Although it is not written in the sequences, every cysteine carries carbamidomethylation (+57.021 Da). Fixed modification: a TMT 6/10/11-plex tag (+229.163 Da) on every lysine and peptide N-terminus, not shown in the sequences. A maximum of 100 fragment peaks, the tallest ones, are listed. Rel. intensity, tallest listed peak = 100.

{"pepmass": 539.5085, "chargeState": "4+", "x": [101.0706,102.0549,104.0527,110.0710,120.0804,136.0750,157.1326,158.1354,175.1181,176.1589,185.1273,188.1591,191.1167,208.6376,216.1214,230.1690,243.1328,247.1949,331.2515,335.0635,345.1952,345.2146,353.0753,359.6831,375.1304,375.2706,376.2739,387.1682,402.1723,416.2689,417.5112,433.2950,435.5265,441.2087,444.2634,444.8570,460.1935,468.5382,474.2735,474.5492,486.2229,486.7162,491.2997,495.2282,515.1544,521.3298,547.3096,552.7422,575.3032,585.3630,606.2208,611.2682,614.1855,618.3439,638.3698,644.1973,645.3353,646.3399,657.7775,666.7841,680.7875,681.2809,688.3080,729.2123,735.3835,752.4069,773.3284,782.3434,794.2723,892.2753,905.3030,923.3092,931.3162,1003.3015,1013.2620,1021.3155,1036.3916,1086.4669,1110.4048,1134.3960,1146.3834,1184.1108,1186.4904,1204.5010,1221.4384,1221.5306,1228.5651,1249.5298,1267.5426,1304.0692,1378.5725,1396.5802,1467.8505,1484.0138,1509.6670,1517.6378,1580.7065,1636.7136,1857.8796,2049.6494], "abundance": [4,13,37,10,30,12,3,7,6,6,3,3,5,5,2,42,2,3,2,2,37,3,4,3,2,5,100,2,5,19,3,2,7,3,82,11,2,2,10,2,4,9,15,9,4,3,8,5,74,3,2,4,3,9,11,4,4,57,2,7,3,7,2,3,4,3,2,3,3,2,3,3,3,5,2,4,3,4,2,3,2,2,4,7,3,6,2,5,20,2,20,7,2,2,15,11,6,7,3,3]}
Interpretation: DVMALEYDQANFDK with a calcium ion in place of two protons (+37.947 Da); the site is not settled
Estimated confidence: very likely, 90%
Protein's organism: Nematostella vectensis
Peaks accounted for:
| m/z | ion |
|---|---|
| 376.2739 | y1+ |
| 491.2997 | y2+ |
| 638.3698 | y3+ |
| 752.4069 | y4+ |
| 552.7422 | y7++ |
| 1267.5426 | y8+ |
| 1396.5802 | y9+ |
| 1509.6670 | y10+ |
| 1580.7065 | y11+ |
| 345.1952 | b1+ |
| 444.2634 | b2+ |
| 575.3032 | b3+ |
| 646.3399 | b4+ |
| 1204.5010 | b8+ |
| 1517.6378 | b11+ |
| 474.2735 | y2-NH3+ |
| 735.3835 | y4-NH3+ |
| 1086.4669 | y7-H2O+ |
| 1249.5298 | y8-H2O+ |
| 1378.5725 | y9-H2O+ |
| 782.3434 | y11-NH3++ |
| 1186.4904 | b8-H2O+ |
| 416.2689 | a2+ |
| 547.3096 | a3+ |
| 618.3439 | a4+ |
| 157.1326 | int AL-CO |
| 185.1273 | int AL |
| 243.1328 | int LE |
| 353.0753 | int D[+37.9469]QA |
| 101.0706 | imm. Q |
| 102.0549 | imm. E |
| 104.0527 | imm. M |
| 120.0804 | imm. F |
| 136.0750 | imm. Y |
| 230.1690 | whole tag |

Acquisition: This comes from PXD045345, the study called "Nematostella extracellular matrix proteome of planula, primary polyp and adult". Sample: Nematostella vectensis. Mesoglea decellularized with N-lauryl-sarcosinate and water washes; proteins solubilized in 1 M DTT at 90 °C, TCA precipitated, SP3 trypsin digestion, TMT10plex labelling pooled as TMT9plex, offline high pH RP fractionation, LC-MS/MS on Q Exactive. Conditions of this sample: material: decellularized mesoglea (extracellular matrix). Digestion: trypsin. Source instrument: Q Exactive.